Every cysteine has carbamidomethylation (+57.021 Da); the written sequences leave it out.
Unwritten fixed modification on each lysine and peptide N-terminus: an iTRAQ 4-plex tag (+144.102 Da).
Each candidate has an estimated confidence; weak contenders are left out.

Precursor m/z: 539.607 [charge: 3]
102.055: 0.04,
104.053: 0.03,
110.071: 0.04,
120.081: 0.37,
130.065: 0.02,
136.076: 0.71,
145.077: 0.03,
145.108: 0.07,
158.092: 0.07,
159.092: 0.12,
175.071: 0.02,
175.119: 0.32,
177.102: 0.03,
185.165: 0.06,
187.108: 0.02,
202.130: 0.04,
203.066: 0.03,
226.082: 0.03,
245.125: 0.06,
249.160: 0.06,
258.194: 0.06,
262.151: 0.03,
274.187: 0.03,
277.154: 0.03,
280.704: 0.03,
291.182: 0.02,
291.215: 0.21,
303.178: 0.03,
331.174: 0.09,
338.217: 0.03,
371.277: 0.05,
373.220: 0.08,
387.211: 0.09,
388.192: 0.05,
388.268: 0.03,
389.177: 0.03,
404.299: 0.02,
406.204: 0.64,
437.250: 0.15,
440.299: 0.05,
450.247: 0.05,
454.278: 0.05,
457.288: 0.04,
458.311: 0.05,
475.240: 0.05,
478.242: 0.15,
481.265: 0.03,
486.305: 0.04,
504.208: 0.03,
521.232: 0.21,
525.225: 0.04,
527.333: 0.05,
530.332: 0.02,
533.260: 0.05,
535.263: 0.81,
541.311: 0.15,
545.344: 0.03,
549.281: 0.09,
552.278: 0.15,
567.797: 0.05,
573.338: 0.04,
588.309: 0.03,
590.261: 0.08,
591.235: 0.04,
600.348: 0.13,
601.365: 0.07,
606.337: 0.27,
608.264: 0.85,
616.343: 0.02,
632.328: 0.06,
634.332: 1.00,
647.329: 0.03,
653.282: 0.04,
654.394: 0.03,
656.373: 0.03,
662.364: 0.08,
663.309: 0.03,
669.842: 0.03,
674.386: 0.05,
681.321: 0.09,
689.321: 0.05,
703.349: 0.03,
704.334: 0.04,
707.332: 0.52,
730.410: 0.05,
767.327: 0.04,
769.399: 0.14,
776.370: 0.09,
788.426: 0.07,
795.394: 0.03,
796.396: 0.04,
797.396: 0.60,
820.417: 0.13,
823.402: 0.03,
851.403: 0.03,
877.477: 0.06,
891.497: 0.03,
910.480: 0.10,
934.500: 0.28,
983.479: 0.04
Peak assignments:
- 175.119: y1 +R
- 262.151: y2 +S
- 406.204: y4 +GS
- 521.232: y5 +D
- 608.264: y6 +S
- 707.332: y7 +V
- 820.417: y8 +L
- 983.479: y9 +Y
- 202.130: b1 +G
- 331.174: b2 +E
- 478.242: b3 +F
- 535.263: b4 +G
- 634.332: b5 +V
- 797.396: b6 +Y
- 910.480: b7 +L
- 158.092: y1-NH3
- 245.125: y2-NH3
- 388.192: y4-H2O
- 389.177: y4-NH3
- 504.208: y5-NH3
- 591.235: y6-NH3
- 689.321: y7-H2O
- 533.260: y10-NH3++
- 303.178: a2
- 450.247: a3
- 606.337: a5
- 769.399: a6
- 175.071: int SS
- 187.108: int VS
- 203.066: int SD
- 249.160: int YL-CO
- 277.154: int YL
- 102.055: Imm-E
- 120.081: Imm-F
- 136.076: Imm-Y
- 145.108: whole tag
Peptide: GEFGVYLVSDGSSR (99%)
Formula: C68[13C]3H109N18[15N]O24
Calculated mass: 1615.7964 Da
Matched intensity: 68%
Bonds covered: 12 of 13
Measured neutral mass: 1615.799 Da
Residues the ladder does not order: G11-S12

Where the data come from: The material is from Mus musculus. Sample details: material: sperm; itraq mix: Cmtm4 knockout and wild type. enzyme=trypsin. Which instrument? Q Exactive.